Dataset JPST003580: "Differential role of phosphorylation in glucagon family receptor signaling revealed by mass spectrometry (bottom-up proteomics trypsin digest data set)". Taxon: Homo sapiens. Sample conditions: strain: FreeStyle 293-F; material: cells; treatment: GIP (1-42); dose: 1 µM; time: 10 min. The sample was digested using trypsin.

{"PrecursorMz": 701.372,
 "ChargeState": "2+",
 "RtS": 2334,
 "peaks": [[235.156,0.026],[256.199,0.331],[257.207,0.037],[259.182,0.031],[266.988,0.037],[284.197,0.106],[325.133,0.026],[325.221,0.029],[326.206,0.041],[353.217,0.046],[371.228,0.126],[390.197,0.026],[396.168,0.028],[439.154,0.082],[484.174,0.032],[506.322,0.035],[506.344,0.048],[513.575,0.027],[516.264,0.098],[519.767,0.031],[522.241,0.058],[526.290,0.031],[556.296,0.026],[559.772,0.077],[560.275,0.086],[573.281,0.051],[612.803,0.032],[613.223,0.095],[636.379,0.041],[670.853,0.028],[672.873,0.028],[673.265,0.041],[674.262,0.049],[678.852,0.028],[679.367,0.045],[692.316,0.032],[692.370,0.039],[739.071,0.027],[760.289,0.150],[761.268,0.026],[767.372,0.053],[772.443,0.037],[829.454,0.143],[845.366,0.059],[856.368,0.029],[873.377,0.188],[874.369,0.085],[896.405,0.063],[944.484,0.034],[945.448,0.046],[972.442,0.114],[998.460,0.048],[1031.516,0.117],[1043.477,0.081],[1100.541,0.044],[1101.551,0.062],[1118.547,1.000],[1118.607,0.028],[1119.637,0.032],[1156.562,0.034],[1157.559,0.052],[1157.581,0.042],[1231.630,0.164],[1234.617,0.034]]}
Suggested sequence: [+57.0215]-LISSDGHEFIVK, 0.80
Measured neutral mass: 1400.729 Da
Fragment ions: 256.20 [a2+], 284.20 [b2+], 353.22 [b3-H2O+], 371.23 [b3+], 439.15 [internal DGHE], 516.26 [y9++], 522.24 [b9++], 559.77 [y10++], 560.28 [y10++ M+1], 573.28 [b5+], 692.37 [precursor-H2O++], 767.37 [b7+], 772.44 [y6+], 829.45 [y7+], 896.41 [b8+], 944.48 [y8+], 1031.52 [y9+], 1043.48 [b9+], 1100.54 [y10-H2O+], 1118.55 [y10+], 1156.56 [b10+], 1231.63 [y11+]